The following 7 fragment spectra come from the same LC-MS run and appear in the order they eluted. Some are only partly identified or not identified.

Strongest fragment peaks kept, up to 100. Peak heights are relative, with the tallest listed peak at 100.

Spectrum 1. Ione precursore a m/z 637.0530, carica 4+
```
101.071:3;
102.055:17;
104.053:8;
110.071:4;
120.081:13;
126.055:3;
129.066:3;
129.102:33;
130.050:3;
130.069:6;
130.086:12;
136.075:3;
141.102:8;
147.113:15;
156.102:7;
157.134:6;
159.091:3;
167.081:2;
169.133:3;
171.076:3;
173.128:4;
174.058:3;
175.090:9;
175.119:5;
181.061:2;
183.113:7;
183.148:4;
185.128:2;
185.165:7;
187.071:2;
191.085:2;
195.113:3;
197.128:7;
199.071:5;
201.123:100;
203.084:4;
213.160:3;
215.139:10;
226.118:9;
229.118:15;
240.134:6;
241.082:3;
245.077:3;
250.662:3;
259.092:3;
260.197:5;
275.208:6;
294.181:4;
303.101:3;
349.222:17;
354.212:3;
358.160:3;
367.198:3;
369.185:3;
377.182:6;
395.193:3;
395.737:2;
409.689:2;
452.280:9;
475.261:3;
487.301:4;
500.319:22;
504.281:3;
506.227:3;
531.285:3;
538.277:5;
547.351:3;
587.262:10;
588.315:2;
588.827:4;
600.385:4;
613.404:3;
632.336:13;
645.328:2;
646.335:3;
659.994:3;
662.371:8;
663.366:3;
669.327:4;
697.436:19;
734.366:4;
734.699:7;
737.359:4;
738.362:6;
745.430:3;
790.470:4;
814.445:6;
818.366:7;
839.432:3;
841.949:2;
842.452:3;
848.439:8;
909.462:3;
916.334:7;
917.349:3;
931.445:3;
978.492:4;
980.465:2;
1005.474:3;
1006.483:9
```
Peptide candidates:
- DIEIS[+79.9663]TEEEKDTGDLKDSSLLK - 75%
- DIEIST[+79.9663]EEEKDTGDLKDSSLLK - 25%
These differ only in where the modification sits.
Interpreted peaks for the leading candidate: 201.123: a2, 129.102: y1-H2O, 102.055: immonium E, 229.118: b2, 147.113: y1, 130.086: y1-NH3, 452.280: y8++, 662.371: y6, 260.197: y2, 790.470: y7, 588.827: y11++, 839.432: y15++, 358.160: b3, 646.335: y12++, 395.737: y7++

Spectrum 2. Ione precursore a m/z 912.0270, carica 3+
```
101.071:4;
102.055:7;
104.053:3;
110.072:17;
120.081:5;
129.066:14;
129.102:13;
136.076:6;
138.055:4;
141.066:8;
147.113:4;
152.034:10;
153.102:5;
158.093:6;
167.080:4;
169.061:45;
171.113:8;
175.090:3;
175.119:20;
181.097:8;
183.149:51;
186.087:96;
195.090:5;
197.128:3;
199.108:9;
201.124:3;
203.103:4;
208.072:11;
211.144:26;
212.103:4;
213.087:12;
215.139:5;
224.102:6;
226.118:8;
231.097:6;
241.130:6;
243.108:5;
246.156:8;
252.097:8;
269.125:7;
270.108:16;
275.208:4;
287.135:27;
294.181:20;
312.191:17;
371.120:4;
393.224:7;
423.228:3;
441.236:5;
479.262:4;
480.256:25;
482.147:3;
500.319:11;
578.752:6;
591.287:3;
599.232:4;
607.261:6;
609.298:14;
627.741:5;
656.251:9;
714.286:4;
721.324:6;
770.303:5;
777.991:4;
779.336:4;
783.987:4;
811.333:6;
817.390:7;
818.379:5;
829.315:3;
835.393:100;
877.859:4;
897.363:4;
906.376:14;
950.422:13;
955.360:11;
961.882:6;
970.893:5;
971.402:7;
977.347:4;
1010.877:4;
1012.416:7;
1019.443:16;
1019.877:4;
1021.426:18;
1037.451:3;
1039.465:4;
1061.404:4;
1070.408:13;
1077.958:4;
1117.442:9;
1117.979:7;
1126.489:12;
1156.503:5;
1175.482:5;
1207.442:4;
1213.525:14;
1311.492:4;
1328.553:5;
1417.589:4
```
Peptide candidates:
- GQTPLTEGS[+79.9663]EDLDGHS[+79.9663]DPEESFAR - 95%
Order not fixed by the main ion series: G1-Q2, P4-D11, L12-D13, H15-S16, P18-E19
Interpreted peaks: 835.393: y7, 186.087: b2, 183.149: int(PL-CO), 169.061: b2-NH3, 287.135: b3, 211.144: int(PL), 480.256: y4, 175.119: y1, 294.181: int(TPL-H2O), 110.072: immonium H, 312.191: int(TPL), 270.108: b3-NH3, 1019.443: y9-H3PO4, 609.298: y5, 1213.525: y11-H3PO4, 950.422: y8, 1070.408: y19-H3PO4++, 213.087: int(DP), 955.360: y17-H3PO4++, 199.108: int(TP), 656.251: y11++, 181.097: int(TP-H2O), 171.113: int(TP-CO), 246.156: y2, 269.125: b3-H2O, 102.055: immonium E, 817.390: y7-H2O, 393.224: y3, 231.097: int(TE), 578.752: y10-H3PO4++, 607.261: y11-H3PO4++, 158.093: a2, 1156.503: y10-H3PO4, 627.741: y10++, 1328.553: y12-H3PO4, 441.236: int(PLTE), 120.081: immonium F, 215.139: int(LT), 1175.482: y21-H3PO4++, 770.303: y13++, 101.071: immonium Q, 1311.492: y11, 203.103: int(TE-CO), 1019.877: y18-H3PO4++, 479.262: b5-H2O, 591.287: y5-H2O, 197.128: int(LT-H2O)

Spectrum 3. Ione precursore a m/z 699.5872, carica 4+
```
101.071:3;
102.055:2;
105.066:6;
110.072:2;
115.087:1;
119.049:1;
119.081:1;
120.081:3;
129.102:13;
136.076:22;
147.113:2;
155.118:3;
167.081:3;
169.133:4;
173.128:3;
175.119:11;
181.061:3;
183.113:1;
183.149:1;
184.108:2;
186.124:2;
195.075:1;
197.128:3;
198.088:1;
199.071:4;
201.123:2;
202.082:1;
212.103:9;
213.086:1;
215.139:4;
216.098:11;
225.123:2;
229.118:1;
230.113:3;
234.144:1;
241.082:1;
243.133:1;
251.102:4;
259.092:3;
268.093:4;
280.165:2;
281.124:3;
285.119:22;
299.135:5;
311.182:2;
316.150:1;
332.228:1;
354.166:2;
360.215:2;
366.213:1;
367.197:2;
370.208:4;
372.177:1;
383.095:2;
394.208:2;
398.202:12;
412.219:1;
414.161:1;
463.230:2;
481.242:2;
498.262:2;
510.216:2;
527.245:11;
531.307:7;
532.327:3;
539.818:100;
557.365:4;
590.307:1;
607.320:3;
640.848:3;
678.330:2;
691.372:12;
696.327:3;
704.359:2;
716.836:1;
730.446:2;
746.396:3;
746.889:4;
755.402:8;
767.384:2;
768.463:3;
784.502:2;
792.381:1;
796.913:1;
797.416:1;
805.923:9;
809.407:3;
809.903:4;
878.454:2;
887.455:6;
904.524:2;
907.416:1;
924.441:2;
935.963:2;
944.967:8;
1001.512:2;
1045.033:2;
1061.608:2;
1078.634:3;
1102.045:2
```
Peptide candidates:
- SQS[+79.9663]LPNSLDYTQTSDPGRHVMLLR - 98%
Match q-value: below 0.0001
Order not fixed by the main ion series: S1-Q2, S14-D15, P16-V20, M21-L23
Interpreted peaks: 539.818: y9++, 285.119: b3-H3PO4, 136.076: immonium Y, 691.372: y12++, 398.202: b4-H3PO4, 175.119: y1, 527.245: int(PNSLD), 216.098: b2, 805.923: y14++, 212.103: int(PN), 944.967: y16++, 755.402: y13++, 531.307: y9-NH3++, 887.455: y15++, 299.135: int(PNS), 746.889: y13-NH3++, 199.071: b2-NH3, 640.848: y11++, 281.124: int(PNS-H2O), 809.407: b8-H3PO4, 173.128: int(SL-CO), 230.113: int(TQ), 1078.634: y9, 532.327: y4, 696.327: b7-H3PO4, 746.396: y13-H2O++, 101.071: immonium Q, 110.072: immonium H, 1061.608: y9-NH3, 184.108: int(PN-CO), 924.441: b9-H3PO4, 201.123: int(SL), 360.215: y9+++, 383.095: b3, 1102.045: y19++, 311.182: int(PGR), 767.384: y20+++, 1001.512: y17++, 935.963: y16-H2O++, 1045.033: y18++, 878.454: y15-H2O++, 797.416: y14-NH3++, 183.113: int(SL-H2O), 213.086: int(DP), 202.082: int(NS), 198.088: b2-H2O, 796.913: y14-H2O++, 229.118: int(LD), 412.219: int(LPNS), 316.150: int(SLD)

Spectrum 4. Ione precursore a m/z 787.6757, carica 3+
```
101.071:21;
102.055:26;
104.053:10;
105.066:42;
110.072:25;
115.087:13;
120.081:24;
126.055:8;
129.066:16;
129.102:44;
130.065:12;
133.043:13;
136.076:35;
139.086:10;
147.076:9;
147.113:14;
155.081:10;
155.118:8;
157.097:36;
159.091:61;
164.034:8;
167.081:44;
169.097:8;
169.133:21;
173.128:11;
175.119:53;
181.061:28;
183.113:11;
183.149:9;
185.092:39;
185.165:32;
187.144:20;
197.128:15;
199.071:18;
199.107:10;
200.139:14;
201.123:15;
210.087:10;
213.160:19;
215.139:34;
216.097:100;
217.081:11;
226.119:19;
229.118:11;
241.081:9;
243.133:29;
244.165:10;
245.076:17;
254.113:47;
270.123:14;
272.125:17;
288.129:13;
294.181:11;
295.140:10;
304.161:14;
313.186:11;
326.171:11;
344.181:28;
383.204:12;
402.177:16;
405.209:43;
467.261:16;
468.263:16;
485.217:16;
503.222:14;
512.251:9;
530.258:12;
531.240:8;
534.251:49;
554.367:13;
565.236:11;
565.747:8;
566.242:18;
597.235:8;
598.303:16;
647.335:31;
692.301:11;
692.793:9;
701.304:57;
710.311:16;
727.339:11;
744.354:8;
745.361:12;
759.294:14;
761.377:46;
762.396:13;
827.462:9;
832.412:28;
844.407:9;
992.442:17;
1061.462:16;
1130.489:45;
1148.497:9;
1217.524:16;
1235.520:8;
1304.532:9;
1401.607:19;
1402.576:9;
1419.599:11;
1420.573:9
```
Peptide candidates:
- SQWTLEVPSSSS[+79.9663]C[+57.0215]ANLETER - 95%
Order not fixed by the main ion series: S1-Q2, L5-V7, P8-S12
Interpreted peaks: 216.097: b2, 159.091: immonium W, 175.119: y1, 534.251: y4, 254.113: int(PSS-H2O), 761.377: y6, 405.209: y3, 647.335: y5, 344.181: int(TLE), 832.412: y7, 102.055: immonium E, 101.071: immonium Q, 199.071: b2-NH3, 272.125: int(PSS), 992.442: y8, 710.311: y13-H3PO4++, 598.303: b5-H2O, 485.217: b4-H2O, 402.177: b3, 1061.462: y9-H3PO4, 759.294: y13++, 503.222: b4, 304.161: y2, 133.043: immonium C(cam), 530.258: int(WTLE), 1419.599: y13-H3PO4, 727.339: b6-H2O, 326.171: int(EVP), 1148.497: y10-H3PO4, 744.354: y6-NH3, 531.240: y9-H3PO4++, 1235.520: y11-H3PO4

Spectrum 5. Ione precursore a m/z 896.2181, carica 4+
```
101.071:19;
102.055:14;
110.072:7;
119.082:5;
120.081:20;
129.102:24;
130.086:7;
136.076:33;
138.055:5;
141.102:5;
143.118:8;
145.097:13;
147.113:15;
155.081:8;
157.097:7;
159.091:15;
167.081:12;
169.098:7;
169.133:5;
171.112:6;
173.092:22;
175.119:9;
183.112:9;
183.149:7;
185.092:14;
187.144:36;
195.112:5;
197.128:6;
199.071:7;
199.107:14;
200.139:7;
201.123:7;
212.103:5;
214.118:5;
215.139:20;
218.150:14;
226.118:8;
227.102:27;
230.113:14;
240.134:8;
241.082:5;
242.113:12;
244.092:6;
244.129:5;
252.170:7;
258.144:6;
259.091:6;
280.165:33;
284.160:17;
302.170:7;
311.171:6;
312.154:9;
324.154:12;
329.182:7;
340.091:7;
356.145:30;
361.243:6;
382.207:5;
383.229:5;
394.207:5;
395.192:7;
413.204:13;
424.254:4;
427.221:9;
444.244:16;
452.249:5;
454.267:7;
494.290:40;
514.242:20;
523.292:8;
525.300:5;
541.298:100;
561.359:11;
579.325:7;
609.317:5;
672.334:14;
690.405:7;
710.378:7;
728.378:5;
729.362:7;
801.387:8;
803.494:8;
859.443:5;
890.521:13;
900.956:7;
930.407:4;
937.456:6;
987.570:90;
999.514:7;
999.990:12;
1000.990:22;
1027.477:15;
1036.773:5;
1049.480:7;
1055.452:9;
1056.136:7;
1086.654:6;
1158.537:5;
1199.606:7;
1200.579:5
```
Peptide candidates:
- TAS[+79.9663]PLPLRPDAPVEKSPEETATQVPSLESLTLK - 80%
- TASPLPLRPDAPVEKS[+79.9663]PEETATQVPSLESLTLK - 5%
- something else - 15%
These differ only in where the modification sits.
Interpreted peaks for the leading candidate: 541.298: int(PVEKS), 987.570: y9, 494.290: y9++, 356.145: int(PEE), 129.102: y1-H2O, 173.092: b2, 101.071: immonium Q, 284.160: int(VPS), 444.244: int(VEKS), 147.113: y1, 102.055: immonium E, 145.097: a2, 890.521: y8, 242.113: b3-H3PO4, 561.359: y5, 427.221: int(PSLE), 155.081: b2-H2O, 803.494: y7, 302.170: int(SLT), 340.091: b3, 329.182: int(TQV), 690.405: y6, 579.325: int(PLRPD), 1199.606: b23-H3PO4++, 130.086: y1-NH3, 454.267: int(PVEK), 361.243: y3, 1086.654: y10, 311.171: int(TQV-H2O), 452.249: b5-H3PO4

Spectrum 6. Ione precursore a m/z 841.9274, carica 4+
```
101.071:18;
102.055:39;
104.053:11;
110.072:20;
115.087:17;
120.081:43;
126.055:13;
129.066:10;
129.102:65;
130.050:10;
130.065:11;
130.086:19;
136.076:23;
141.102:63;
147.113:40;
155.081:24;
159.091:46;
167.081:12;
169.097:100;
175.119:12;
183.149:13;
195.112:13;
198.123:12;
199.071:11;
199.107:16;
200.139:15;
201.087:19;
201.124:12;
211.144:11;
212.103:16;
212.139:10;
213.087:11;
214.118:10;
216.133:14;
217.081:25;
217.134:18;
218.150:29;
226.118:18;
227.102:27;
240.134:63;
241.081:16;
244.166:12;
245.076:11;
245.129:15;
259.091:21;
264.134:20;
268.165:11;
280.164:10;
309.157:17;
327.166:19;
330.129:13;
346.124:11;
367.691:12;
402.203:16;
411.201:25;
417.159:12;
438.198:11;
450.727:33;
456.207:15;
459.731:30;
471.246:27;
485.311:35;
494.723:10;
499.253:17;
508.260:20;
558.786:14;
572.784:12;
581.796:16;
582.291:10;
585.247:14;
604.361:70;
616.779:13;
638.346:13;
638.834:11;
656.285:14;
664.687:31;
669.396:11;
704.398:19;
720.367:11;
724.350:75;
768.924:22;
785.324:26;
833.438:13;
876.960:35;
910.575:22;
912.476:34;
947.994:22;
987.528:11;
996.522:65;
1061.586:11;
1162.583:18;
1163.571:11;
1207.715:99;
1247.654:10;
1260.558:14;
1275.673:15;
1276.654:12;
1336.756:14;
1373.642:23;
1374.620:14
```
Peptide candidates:
- WQRPSS[+79.9663]PPPFLPAASEEAEPAEGLRVPGLAK - 75%
- WQRPS[+79.9663]SPPPFLPAASEEAEPAEGLRVPGLAK - 25%
These differ only in where the modification sits.
Interpreted peaks for the leading candidate: 169.097: int(PA), 1207.715: y12, 724.350: b6-H3PO4, 604.361: y12++, 996.522: y20++, 129.102: y1-H2O, 240.134: int(PAA), 141.102: int(PA-CO), 159.091: immonium W, 120.081: immonium F, 147.113: y1, 102.055: immonium E, 485.311: y5, 876.960: y17++, 912.476: y18++, 664.687: y20+++, 459.731: b8-H3PO4++, 218.150: y2, 471.246: b3, 227.102: int(EP), 411.201: b7-H3PO4++, 217.081: int(SE), 155.081: int(PG), 1373.642: b11, 910.575: y9, 768.924: y15++, 947.994: y19++, 259.091: int(EE), 508.260: b9-H3PO4++, 327.166: int(PAAS), 704.398: y14++, 201.087: int(EA), 130.086: y1-NH3, 1162.583: b10-H3PO4, 217.134: int(PF-CO), 101.071: immonium Q, 581.796: b10-H3PO4++, 241.081: int(EE-H2O), 199.107: int(EP-CO), 200.139: y2-H2O, 456.207: int(PAASE), 1275.673: b11-H3PO4, 245.129: int(PF), 1260.558: b10, 585.247: int(PAASEE), 1336.756: y13, 183.149: int(LP-CO), 833.438: y16++, 195.112: int(PP), 330.129: int(EEA), 417.159: int(ASEE), 201.124: y2-NH3, 199.071: int(SE-H2O), 211.144: int(LP), 268.165: int(PGL), 987.528: y20-H2O++, 346.124: int(SEE)

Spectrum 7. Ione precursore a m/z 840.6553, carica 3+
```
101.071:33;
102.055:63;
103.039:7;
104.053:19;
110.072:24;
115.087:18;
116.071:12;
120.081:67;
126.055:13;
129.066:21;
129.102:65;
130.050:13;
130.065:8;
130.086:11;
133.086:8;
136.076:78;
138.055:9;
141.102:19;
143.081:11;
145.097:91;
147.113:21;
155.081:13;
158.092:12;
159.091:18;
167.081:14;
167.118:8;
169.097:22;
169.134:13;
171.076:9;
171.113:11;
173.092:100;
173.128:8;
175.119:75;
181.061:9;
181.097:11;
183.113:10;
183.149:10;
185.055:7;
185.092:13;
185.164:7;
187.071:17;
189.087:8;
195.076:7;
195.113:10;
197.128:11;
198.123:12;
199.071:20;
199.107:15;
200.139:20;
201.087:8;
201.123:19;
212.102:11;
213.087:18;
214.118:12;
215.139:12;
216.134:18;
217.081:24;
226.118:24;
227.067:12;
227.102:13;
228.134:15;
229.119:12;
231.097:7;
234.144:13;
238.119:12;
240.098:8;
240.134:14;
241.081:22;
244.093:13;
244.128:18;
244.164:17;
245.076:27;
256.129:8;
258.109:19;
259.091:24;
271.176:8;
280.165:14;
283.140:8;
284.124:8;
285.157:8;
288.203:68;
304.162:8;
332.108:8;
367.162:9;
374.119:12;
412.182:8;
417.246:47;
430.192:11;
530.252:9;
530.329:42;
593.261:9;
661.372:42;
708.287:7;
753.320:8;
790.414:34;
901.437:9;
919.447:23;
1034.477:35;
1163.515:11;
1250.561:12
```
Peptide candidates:
- TAAGEYDS[+79.9663]VS[+79.9663]ESEDEEMLEIR - 80%
- TAAGEYDSVS[+79.9663]ES[+79.9663]EDEEMLEIR - 10%
- TAAGEYDS[+79.9663]VSES[+79.9663]EDEEMLEIR - 10%
These differ only in where the modification sits.
Interpreted peaks for the leading candidate: 173.092: b2, 145.097: a2, 136.076: immonium Y, 175.119: y1, 288.203: y2, 102.055: immonium E, 417.246: y3, 661.372: y5, 530.329: y4, 1034.477: y8, 790.414: y6, 101.071: int(AG-CO), 245.076: int(ED), 217.081: int(ES), 226.118: b3-H2O, 259.091: int(EE), 919.447: y7, 241.081: int(EE-H2O), 129.066: int(AG), 199.071: int(ES-H2O), 104.053: immonium M, 258.109: int(AGE), 216.134: a3, 115.087: int(AA-CO), 244.128: b3, 187.071: int(GE), 155.081: b2-H2O, 374.119: int(EDE), 227.067: int(ED-H2O), 1250.561: y10, 158.092: y1-NH3, 1163.515: y9, 143.081: int(AA), 430.192: b5, 901.437: y7-H2O, 593.261: b6, 271.176: y2-NH3, 240.098: int(AGE-H2O), 332.108: int(SED), 283.140: b4-H2O, 412.182: b5-H2O, 189.087: int(ES-CO), 708.287: b7, 231.097: int(EE-CO)

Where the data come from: The analysed material came from Homo sapiens. Sample details: health: multiple myeloma; strain: AMO-1; extract: phosphopeptide enrichment (Fe3+-IMAC). Digestion of the proteins employed trypsin. The fragmentation method was HCD, and the measurements were made on Q Exactive Plus.